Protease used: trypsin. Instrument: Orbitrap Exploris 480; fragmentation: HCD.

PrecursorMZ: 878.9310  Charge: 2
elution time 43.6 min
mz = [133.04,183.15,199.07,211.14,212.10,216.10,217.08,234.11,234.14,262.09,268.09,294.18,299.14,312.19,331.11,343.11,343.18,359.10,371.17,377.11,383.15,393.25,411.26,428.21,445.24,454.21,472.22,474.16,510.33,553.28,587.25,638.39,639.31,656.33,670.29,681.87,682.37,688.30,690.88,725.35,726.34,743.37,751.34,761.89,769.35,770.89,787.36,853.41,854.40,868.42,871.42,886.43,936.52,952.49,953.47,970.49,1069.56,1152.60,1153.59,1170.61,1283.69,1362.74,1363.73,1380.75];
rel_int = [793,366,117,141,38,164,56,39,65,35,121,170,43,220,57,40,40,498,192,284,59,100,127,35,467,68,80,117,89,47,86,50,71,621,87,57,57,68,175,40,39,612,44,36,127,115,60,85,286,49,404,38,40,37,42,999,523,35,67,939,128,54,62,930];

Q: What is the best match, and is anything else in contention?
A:
#1 DTC[Carbamidomethyl]PITVVQSPNPNSK, 99%

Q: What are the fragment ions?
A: 234.14 y2+ +SK | 445.24 y4+ +PN | 656.33 y6+ +PN | 743.37 y7+ +S | 871.42 y8+ +Q | 970.49 y9+ +V | 1069.56 y10+ +V | 1170.61 y11+ +T | 1283.69 y12+ +I | 1380.75 y13+ +P | 690.88 y13++ | 770.89 y14++ +C[Carbamidomethyl] | 217.08 b2+ +DT | 377.11 b3+ +C[Carbamidomethyl] | 474.16 b4+ +P | 587.25 b5+ +I | 688.30 b6+ +T | 787.36 b7+ +V | 886.43 b8+ +V | 428.21 y4-NH3+ | 639.31 y6-NH3+ | 725.35 y7-H2O+ | 726.34 y7-NH3+ | 853.41 y8-H2O+ | 854.40 y8-NH3+ | 952.49 y9-H2O+ | 953.47 y9-NH3+ | 1152.60 y11-H2O+ | 1153.59 y11-NH3+ | 1362.74 y13-H2O+ | 1363.73 y13-NH3+ | 681.87 y13-H2O++ | 761.89 y14-H2O++ | 199.07 b2-H2O+ | 359.10 b3-H2O+ | 670.29 b6-H2O+ | 769.35 b7-H2O+ | 868.42 b8-H2O+ | 183.15 int PI-CO | 211.14 int PI | 212.10 int PN | 216.10 int QS | 262.09 int TC[Carbamidomethyl] | 294.18 int PIT-H2O | 299.14 int SPN | 312.19 int PIT | 371.17 int C[Carbamidomethyl]PI | 411.26 int PITV | 472.22 int TC[Carbamidomethyl]PI | 510.33 int PITVV | 638.39 int PITVVQ | 133.04 C(cam) immonium | 682.37 y13-H2O++ 13C

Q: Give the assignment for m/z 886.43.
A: The signal at m/z 886.43 corresponds to b8+, namely the first 8 residues (DTCPITVV), charge 1+.

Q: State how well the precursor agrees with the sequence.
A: +0.7 ppm, based on a calculated m/z of 878.9304.